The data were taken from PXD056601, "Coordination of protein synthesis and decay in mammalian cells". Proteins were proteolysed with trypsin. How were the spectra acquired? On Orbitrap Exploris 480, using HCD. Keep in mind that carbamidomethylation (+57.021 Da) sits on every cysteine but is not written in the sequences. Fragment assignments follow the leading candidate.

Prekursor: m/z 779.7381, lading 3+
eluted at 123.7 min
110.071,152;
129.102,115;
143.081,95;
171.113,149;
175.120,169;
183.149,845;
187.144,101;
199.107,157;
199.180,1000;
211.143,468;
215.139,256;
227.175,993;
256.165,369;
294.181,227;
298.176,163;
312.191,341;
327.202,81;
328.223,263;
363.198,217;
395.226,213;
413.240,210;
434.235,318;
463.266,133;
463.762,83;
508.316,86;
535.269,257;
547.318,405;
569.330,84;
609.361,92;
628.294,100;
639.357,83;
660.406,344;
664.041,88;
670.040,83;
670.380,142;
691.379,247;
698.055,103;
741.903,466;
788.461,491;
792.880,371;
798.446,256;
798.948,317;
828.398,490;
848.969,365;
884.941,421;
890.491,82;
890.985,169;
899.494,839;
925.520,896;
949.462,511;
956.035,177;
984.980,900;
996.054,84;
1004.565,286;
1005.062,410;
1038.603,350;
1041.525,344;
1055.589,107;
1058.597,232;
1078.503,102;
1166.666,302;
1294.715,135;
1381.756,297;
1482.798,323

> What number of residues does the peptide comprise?
Peptide length = 21 residues.

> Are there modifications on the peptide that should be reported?
No.

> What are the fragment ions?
{"y1": 175.12, "y8++": 535.27, "y13++": 792.88, "y14++": 828.40, "y15++": 884.94, "y16++": 949.46, "y17++": 984.98, "y18++": 1041.53, "b2": 143.08, "b3": 256.17, "b6": 569.33, "H immonium": 110.07}

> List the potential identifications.
AALLAELASLEADALREHCQR (very high)
Another precursor seems to contribute: LLTPITTLTSQQIHQILASTR [z=3] - b2 227.18, b3 328.22, y3 363.20, y4 434.24, y5 547.32, y6 660.41, y7 788.46, y8 925.52, y9 1038.60, y10 1166.67, y11 1294.72, y12 1381.76, y13 1482.80